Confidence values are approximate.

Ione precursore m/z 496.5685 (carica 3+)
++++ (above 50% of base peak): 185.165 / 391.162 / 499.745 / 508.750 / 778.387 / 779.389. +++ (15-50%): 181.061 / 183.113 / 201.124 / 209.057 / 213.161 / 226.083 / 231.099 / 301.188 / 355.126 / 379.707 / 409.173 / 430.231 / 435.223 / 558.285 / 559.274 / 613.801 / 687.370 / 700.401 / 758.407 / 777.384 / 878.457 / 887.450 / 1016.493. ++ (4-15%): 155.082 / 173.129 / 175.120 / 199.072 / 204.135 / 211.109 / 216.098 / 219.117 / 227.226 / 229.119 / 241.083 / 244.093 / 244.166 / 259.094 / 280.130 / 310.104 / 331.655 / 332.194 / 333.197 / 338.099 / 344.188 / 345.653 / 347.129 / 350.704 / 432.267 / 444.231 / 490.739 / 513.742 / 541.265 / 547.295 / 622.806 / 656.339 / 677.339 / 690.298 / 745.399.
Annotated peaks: 244.166 = y2+, 301.188 = y3+, 430.231 = y4+, 559.274 = y5+, 687.370 = y6+, 344.188 = y6++, 758.407 = y7+, 379.707 = y7++, 887.450 = y8+, 444.231 = y8++, 1016.493 = y9+, 508.750 = y9++, 558.285 = y10++, 622.806 = y11++, 244.093 = b2+, 541.265 = y5-H2O+, 435.223 = y8-H2O++, 499.745 = y9-H2O++, 613.801 = y11-H2O++, 226.083 = b2-H2O+, 355.126 = b3-H2O+, 216.098 = a2+, 155.082 = internal-GP, 201.124 = internal-EV-CO, 211.109 = internal-EV-H2O, 229.119 = internal-EV, 231.099 = internal-EE-CO, 241.083 = internal-EE-H2O, 259.094 = internal-EE
Candidates, best first: {"ENEVEEAKEEGPK": "almost certain"}
Elemental formula: C61H98N16O27 | Precursor mass error: +3.3 ppm | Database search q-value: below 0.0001 | Organism: Danio rerio

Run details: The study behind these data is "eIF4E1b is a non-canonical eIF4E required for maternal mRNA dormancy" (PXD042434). The sample originates from Danio rerio. The study asks how the germline-specific cap-binding protein eIF4E1b stores and represses maternal mRNAs in zebrafish. Interaction partners were identified by anti-GFP immunoprecipitation with mass spectrometry from oocytes and embryos expressing GFP-tagged eIF4E1b or eIF4E1c, with wild-type lysates as bead controls. TMT proteomics of embryo stages and proteomics of mutant gonads were also performed. Proteolytic enzyme: trypsin. Peptides were fragmented with HCD.